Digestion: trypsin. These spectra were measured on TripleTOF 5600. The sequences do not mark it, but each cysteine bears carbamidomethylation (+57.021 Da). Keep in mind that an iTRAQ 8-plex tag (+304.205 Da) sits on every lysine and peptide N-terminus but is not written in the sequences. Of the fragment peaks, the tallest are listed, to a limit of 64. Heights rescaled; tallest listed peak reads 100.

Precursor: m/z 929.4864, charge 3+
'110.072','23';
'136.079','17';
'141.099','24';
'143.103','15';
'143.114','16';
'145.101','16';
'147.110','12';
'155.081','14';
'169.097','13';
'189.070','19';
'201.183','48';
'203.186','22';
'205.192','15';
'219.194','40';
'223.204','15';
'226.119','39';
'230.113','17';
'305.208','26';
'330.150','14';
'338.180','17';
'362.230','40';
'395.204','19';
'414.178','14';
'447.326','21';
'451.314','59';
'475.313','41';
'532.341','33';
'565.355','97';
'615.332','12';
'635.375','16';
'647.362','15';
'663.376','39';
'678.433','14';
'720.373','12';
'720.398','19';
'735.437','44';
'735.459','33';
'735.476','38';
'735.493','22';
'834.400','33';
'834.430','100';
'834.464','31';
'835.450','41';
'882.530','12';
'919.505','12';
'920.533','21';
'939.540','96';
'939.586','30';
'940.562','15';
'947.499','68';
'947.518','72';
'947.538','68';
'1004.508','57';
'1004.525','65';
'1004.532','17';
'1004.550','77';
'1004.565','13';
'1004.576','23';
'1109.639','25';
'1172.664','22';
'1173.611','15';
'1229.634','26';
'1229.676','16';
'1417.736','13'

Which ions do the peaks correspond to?
* 305.208 = intact tag
* 362.230 = b1
* 414.178 = int PAGMG
* 447.326 = a2
* 451.314 = y1
* 475.313 = b2
* 532.341 = b3
* 565.355 = y2
* 663.376 = b4
* 678.433 = y3
* 720.398 = b5
* 735.459 = y4
* 834.430 = b6
* 882.530 = y5
* 939.540 = y6
* 947.538 = b7
* 1004.550 = b8
* 1109.639 = y8
* 1229.676 = b11
* 1417.736 = b13

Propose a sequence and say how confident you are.
GIGMGNIGPAGMGMEGIGFGINK, probability 99%